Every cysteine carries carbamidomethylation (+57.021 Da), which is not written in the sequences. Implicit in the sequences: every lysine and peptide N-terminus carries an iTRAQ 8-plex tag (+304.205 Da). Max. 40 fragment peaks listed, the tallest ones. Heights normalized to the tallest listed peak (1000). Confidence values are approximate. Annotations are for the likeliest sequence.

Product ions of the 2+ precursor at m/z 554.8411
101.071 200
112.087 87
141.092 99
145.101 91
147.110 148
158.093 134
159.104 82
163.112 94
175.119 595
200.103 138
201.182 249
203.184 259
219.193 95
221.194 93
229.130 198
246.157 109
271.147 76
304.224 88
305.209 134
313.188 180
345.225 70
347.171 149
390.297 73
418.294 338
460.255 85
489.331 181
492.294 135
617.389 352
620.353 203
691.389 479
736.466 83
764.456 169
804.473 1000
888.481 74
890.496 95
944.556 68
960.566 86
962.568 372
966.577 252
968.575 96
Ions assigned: 175.119 y1 | 246.157 y2 | 345.225 y3 | 492.294 y4 | 620.353 y5 | 691.389 y6 | 418.294 b1 | 489.331 b2 | 617.389 b3 | 764.456 b4 | 158.093 y1-NH3 | 229.130 y2-NH3 | 390.297 a1 | 736.466 a4 | 200.103 internal AQ | 347.171 internal AQF | 101.071 immonium Q | 112.087 immonium R-NH3
ID: LAQFVAR 99%
Mods: only the fixed ones | Molecular formula: C44[13C]7H85N14[15N]O12 | Backbone bonds with an ion: 6 of 6 | Residues whose order the peaks leave open: none

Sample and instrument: Sample source (organism): Capra hircus. Digestion enzyme: trypsin. Instrument of acquisition: Q Exactive HF.